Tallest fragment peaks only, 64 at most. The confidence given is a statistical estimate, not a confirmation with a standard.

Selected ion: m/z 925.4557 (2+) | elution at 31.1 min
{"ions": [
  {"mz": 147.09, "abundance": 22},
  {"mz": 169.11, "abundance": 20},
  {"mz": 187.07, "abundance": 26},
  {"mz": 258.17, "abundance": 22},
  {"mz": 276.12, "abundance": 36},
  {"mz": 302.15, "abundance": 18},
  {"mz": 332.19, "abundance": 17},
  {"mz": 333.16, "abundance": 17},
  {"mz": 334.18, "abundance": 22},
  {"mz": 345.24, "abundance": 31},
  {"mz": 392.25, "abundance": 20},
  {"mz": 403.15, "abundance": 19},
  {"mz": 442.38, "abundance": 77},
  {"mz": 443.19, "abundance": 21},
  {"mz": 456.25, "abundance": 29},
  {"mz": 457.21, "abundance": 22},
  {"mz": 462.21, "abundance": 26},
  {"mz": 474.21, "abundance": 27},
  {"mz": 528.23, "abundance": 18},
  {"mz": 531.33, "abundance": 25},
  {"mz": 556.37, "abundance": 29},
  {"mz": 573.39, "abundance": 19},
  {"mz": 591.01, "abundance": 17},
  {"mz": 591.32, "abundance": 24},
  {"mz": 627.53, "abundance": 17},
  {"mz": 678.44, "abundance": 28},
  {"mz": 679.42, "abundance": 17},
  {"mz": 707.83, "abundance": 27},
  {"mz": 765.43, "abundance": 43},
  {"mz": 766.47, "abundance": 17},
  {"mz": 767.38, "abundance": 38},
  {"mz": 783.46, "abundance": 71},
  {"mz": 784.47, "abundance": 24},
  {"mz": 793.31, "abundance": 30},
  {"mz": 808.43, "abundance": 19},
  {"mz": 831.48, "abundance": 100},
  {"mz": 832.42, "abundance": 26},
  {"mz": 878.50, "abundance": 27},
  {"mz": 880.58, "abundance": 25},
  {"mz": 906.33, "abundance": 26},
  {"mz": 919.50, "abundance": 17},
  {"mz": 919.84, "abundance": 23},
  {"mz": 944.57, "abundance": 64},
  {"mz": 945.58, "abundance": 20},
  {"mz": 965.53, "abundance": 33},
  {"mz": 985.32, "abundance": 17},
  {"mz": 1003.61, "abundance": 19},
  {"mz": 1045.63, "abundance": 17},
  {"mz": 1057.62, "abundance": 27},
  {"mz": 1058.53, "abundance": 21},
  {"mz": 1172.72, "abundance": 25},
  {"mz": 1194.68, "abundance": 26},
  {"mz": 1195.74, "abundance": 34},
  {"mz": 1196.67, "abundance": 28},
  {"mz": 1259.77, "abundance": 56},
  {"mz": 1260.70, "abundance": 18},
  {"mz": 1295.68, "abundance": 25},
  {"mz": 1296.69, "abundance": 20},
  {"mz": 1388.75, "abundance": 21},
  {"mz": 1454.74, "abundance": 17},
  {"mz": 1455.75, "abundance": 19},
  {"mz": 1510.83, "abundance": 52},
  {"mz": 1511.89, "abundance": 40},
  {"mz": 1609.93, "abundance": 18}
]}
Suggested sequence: DAFQESDIIGM[Oxidation]ANPVVK
Match confidence: 0.99
Molecular formula: C80H128N20O28S
Calculated mass: 1848.8928 Da
Bonds covered: 13 of 16
Protein: Acetolactate synthase (Nmar_1072, A9A4J0)
Observed mass: 1848.897 Da
Order not fixed by the main ion series: D1-A2, G10-M11
Fragment annotation: y1 (147.09), b2-H2O (169.11), b2 (187.07), b3 (334.18), y3 (345.24), y4 (442.38), y4 isotope (443.19), b4 (462.21), y5 (556.37), b5-H2O (573.39), b5 (591.32), y6 (627.53), b7 (793.31), y8 (831.48), y8 isotope (832.42), b8 (906.33), y9 (944.57), y9 isotope (945.58), y10 (1057.62), y11 (1172.72), y12 (1259.77), y12 isotope (1260.70), y13 (1388.75)

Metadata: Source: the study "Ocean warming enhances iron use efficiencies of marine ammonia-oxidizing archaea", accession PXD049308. Species: Nitrosopumilus maritimus SCM1. Sample details: strain: SCM1; material: whole cells; medium: trace metal clean medium with 1 mM ammonia. Digestion protease: trypsin. The data come from Orbitrap Fusion. Expect fragment mass errors of up to 0.5 m/z.